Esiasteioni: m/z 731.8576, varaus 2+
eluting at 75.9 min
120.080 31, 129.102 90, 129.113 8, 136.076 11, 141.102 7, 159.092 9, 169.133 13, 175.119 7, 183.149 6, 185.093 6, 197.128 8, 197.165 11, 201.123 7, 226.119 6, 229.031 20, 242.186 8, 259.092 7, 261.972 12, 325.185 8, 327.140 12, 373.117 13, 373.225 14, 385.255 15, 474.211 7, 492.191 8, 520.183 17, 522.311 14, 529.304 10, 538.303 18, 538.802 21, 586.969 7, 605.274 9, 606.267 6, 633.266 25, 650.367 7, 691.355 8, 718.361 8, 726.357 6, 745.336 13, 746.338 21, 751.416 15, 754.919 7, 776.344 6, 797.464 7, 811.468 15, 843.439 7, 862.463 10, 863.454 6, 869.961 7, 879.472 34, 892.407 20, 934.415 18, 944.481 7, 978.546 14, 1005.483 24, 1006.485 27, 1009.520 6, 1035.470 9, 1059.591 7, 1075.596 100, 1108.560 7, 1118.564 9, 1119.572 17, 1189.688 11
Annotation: 327.140 is y3; 474.211 is y4; 934.415 is y8; 1035.470 is y9; 242.186 is b2; 529.304 is b4; 1118.564 is b9-H2O; 1119.572 is b9-NH3; 120.080 is F immonium; 159.092 is W immonium
Proposed sequence: KIWTPDTFFHNG, 90%
Chemical formula: C70H95N17O18
Monoisotopic mass: 1461.7041 Da
Mass error: -2.4 ppm
Share of listed intensity explained: 14%
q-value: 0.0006
Measured neutral mass: 1461.701 Da
Order taken from the database: K1-I2, P5-F8, H10-G12
Likely interfering peptide: KMIPC(+57.02)DFLIPVQTQHPIR (3+), giving 175.119 is y1; 373.225 is b3; 385.255 is y3; 745.336 is b6; 751.416 is y6; 892.407 is b7; 978.546 is y8; 1075.596 is y9

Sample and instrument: Origin (species): Homo sapiens. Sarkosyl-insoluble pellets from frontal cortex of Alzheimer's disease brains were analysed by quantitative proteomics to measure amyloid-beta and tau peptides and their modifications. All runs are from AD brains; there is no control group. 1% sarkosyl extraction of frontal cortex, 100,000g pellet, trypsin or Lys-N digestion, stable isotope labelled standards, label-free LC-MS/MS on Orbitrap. The sample: material: frontal cortex; clinical group: Alzheimer's disease. Digestion protease: Lys-N. Spectra were recorded on Orbitrap Eclipse using HCD fragmentation.